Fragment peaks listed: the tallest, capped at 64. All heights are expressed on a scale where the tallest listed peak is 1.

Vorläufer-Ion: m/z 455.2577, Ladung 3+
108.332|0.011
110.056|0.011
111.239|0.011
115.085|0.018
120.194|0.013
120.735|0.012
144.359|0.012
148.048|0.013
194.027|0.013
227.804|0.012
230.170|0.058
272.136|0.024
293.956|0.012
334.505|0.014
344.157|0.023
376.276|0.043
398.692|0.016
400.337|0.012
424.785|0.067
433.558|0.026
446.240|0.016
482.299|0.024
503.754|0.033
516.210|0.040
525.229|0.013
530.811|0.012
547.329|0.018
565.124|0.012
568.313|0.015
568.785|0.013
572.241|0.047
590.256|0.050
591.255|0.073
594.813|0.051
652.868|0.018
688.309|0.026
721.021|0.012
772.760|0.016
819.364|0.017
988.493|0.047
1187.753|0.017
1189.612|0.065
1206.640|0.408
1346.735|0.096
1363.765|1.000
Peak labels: 230.170 intact tag, 272.136 b2, 376.276 y1, 424.785 y3++, 482.299 y4++, 516.210 b4, 988.493 b6, 1363.765 p
Rank 1: RDEDK(tmt)DK(tmt)
Certainty: moderate

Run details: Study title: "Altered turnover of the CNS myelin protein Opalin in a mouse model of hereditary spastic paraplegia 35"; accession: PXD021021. Sample origin: Mus musculus. Experimental condition: material: brain myelin; mixed conditions: wild type and FA2H knockout at 6, 13 and 17 months. Digested with trypsin. Note that the instrument was LTQ Orbitrap Velos. Multiply charged fragments may be listed at their singly charged m/z, since the data were charge-deconvoluted.